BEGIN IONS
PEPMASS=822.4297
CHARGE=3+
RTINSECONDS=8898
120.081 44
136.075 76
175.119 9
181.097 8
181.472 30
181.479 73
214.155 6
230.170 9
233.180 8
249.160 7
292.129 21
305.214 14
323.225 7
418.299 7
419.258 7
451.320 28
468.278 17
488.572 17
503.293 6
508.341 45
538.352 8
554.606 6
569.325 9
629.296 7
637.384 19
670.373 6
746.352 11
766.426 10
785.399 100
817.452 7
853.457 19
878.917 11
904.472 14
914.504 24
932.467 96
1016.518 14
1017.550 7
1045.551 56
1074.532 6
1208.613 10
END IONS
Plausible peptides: {"[+304.2071]-YTTDFIYQLYSEEGK[+304.2071]": 0.99}
Molecular formula: C102[13C]14H171N19[15N]4O35
Precursor error: +0.6 ppm
Bond coverage: 13 of 14
Precursor neutral mass: 2464.267 Da
Stretches of unproven order: Q8-L9
Ion assignments: imm(F) (120.08), imm(Y) (136.08), internal-YQ (292.13), whole tag (305.21), y1 (451.32), b1 (468.28), y2 (508.34), b2 (569.33), y3 (637.38), b3 (670.37), y4 (766.43), b4 (785.40), y5 (853.46), a5 (904.47), b5 (932.47), y6 (1016.52), a6 (1017.55), b6 (1045.55), b7 (1208.61)

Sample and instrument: The study's record names Homo sapiens and Mus musculus. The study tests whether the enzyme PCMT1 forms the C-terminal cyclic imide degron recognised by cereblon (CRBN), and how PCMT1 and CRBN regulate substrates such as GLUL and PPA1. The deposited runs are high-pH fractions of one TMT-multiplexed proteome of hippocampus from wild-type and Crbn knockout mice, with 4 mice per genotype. Sample details: run type: fraction series; material: hippocampus; tmt channels: wild type and Crbn knockout mice (4 each); fraction: 14. The digest was prepared with trypsin. Fragmentation: HCD; instrument: Orbitrap Eclipse.